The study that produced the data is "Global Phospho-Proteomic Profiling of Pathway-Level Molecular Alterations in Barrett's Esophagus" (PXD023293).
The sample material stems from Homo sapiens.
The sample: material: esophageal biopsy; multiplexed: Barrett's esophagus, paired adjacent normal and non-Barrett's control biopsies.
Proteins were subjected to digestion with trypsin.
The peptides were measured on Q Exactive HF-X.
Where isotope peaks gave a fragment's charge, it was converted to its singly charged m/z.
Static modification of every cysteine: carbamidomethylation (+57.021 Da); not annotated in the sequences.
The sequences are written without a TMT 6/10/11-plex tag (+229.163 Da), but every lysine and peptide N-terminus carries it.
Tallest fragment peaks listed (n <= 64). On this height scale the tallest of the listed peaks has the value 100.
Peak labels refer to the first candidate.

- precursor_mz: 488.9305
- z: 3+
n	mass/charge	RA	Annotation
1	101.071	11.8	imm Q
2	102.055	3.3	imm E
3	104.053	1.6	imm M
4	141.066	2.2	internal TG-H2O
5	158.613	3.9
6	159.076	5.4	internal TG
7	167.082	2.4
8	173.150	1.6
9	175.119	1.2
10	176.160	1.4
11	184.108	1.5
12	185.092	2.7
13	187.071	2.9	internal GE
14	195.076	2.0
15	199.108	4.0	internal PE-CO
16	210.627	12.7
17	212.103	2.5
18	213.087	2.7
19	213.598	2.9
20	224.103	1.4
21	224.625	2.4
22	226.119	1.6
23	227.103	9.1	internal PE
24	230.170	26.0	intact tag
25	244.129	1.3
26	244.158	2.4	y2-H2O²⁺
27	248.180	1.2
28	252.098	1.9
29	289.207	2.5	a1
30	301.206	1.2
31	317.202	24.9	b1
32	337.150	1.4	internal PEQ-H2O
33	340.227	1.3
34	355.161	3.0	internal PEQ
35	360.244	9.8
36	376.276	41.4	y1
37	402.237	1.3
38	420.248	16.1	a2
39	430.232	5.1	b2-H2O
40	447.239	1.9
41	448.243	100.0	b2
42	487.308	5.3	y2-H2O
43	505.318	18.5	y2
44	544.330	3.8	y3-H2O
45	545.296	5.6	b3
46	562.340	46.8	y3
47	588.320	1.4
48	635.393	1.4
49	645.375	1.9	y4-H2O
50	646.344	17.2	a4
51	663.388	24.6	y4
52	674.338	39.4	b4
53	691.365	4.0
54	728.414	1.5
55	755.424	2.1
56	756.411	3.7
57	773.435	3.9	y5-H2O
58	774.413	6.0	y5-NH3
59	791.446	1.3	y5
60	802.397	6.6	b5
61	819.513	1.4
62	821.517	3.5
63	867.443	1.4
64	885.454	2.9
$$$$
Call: SMPEQTGEK
Reliability: 0.99
Other possibilities: none
Modified residues: only the fixed ones
Molecular formula: C56[13C]8H107N13[15N]2O21S
Bond coverage: 8 of 8
Taxon: Homo sapiens
Precursor neutral mass: 1463.770 Da
Order not fixed by the main ion series: none